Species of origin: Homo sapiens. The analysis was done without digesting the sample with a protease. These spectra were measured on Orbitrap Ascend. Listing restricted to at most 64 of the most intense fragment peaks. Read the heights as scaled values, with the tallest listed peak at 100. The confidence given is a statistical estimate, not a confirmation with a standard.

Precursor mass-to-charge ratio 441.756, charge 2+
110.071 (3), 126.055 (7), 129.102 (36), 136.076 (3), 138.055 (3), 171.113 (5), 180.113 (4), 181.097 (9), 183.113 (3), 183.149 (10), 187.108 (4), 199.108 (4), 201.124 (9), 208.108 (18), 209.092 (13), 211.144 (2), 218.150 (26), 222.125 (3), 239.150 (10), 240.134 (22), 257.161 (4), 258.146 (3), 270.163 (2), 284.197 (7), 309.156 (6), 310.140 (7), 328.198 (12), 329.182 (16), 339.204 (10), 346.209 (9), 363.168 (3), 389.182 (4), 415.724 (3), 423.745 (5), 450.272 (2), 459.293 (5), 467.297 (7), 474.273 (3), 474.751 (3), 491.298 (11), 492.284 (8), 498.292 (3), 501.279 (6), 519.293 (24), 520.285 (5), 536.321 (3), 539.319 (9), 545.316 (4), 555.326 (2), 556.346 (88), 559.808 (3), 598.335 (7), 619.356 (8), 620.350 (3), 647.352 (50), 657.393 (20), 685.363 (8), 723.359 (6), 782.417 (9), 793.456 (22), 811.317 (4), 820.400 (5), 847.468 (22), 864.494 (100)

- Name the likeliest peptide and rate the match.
  QPTPIQKA (0.99)

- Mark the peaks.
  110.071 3 ?
126.055 7 ?
129.102 36 ?
136.076 3 ?
138.055 3 ?
171.113 5 int(PT-CO)
180.113 4 ?
181.097 9 int(PT-H2O)
183.113 3 ?
183.149 10 int(PI-CO)
187.108 4 ?
199.108 4 int(PT)
201.124 9 y2-NH3+
208.108 18 b2-H2O+
209.092 13 b2-NH3+
211.144 2 int(PI)
218.150 26 y2+
222.125 3 ?
239.150 10 ?
240.134 22 ?
257.161 4 int(QK)
258.146 3 ?
270.163 2 y5-NH3++
284.197 7 ?
309.156 6 b3-H2O+
310.140 7 b3-NH3+
328.198 12 y3-H2O+
329.182 16 y3-NH3+
339.204 10 int(PIQ)
346.209 9 y3+
363.168 3 ?
389.182 4 ?
415.724 3 ?
423.745 5 ?
450.272 2 ?
459.293 5 y4+
467.297 7 int(PIQK)
474.273 3 ?
474.751 3 ?
491.298 11 ?
492.284 8 ?
498.292 3 ?
501.279 6 ?
519.293 24 b5-H2O+
520.285 5 ?
536.321 3 ?
539.319 9 y5-NH3+
545.316 4 ?
555.326 2 ?
556.346 88 y5+
559.808 3 ?
598.335 7 ?
619.356 8 ?
620.350 3 ?
647.352 50 b6-H2O+
657.393 20 y6+
685.363 8 ?
723.359 6 ?
782.417 9 ?
793.456 22 b7+
811.317 4 ?
820.400 5 ?
847.468 22 ?
864.494 100 ?